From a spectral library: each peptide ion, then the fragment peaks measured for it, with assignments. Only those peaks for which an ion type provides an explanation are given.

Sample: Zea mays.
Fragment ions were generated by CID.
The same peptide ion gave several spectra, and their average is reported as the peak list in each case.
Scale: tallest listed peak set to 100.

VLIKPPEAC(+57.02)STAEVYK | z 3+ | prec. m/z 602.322
676.304 | 100.00 [y12²⁺]
797.395 | 65.19 [y7]
796.888 | 35.28 [y14²⁺]
710.360 | 33.20 [y6]
740.352 | 25.22 [y13²⁺]
848.508 | 17.83 [b8]
627.779 | 14.73 [y11²⁺]
409.243 | 13.50 [y3]
609.314 | 12.19 [y5]
853.427 | 12.08 [y15²⁺]
777.484 | 11.99 [b7]
957.424 | 10.46 [y8]
538.281 | 9.37 [y4]
1028.456 | 7.90 [y9]
302.125 | 4.24 [int. TAE]
Match confidence: confident, 99%

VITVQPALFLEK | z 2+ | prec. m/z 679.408
817.470 | 100.00 [y7]
928.507 | 48.27 [y8-NH3]
945.527 | 37.18 [y8]
1145.642 | 33.25 [y10]
314.201 | 19.30 [b3]
1044.597 | 17.54 [y9]
927.516 | 12.03 [y8-H2O]
536.299 | 10.97 [y4]
464.761 | 9.69 [y8-NH3²⁺]
395.258 | 9.20 [b4-H2O]
541.330 | 8.47 [b5]
720.421 | 8.06 [y6]
329.176 | 7.51 [int. TVQ]
389.234 | 6.65 [y3]
649.386 | 6.03 [y5]
413.268 | 5.55 [b4]
442.258 | 4.32 [int. ITVQ]
799.456 | 3.81 [y7-H2O]
Match confidence: confident, 99%

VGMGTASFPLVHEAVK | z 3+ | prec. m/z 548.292
892.516 | 100.00 [y8]
583.311 | 38.06 [y5]
647.341 | 21.13 [int. PLVHEA]
682.385 | 20.01 [y6]
795.463 | 17.43 [y7]
678.362 | 16.56 [y13²⁺]
446.763 | 16.44 [y8²⁺]
1126.611 | 16.35 [y10]
1039.581 | 14.18 [y9]
446.255 | 13.73 [y4]
576.305 | 12.21 [int. PLVHE]
586.261 | 11.49 [b7-H2O]
678.855 | 10.91 [y13²⁺ iso1]
772.393 | 10.74 [y15²⁺]
520.299 | 8.29 [y9²⁺]
428.195 | 6.49 [b5-H2O]
520.792 | 5.44 [y9²⁺ iso1]
874.501 | 3.66 [y8-H2O]
Match confidence: confident, 99%

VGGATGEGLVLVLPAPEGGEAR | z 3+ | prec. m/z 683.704
883.414 | 100.00 [y9]
715.327 | 41.89 [y7]
954.512 | 33.98 [b11]
841.430 | 32.98 [b10]
1053.582 | 20.03 [b12]
742.364 | 14.56 [b9]
442.209 | 12.43 [y9²⁺]
786.362 | 11.69 [y8]
358.166 | 8.78 [y7²⁺]
996.498 | 8.70 [y10]
618.275 | 6.89 [y6]
498.751 | 6.06 [y10²⁺]
1166.666 | 5.37 [b13]
489.232 | 5.30 [y5]
724.353 | 5.14 [b9-H2O]
823.417 | 4.99 [b10-H2O]
936.500 | 4.77 [b11-H2O]
629.280 | 4.65 [b8]
714.367 | 3.85 [a9]
926.521 | 3.85 [a11]
572.260 | 3.34 [b7]
1095.570 | 3.06 [y11]
Match confidence: confident, 99%

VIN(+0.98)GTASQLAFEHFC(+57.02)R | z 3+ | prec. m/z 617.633
819.860 | 100.00 [y14²⁺]
966.418 | 34.25 [y7]
895.379 | 27.76 [y6]
748.311 | 24.39 [y5]
876.405 | 23.63 [y15²⁺]
619.273 | 20.83 [y4]
1079.502 | 16.93 [y8]
762.346 | 16.50 [y13²⁺]
810.859 | 13.68 [y14-H2O²⁺]
733.843 | 12.52 [y12²⁺]
683.314 | 12.35 [y11²⁺]
482.207 | 12.07 [y3]
595.768 | 7.43 [y9-NH3²⁺]
335.146 | 6.63 [y2]
1294.596 | 4.55 [y10]
584.605 | 4.44 [y15³⁺]
Match confidence: confident, 99%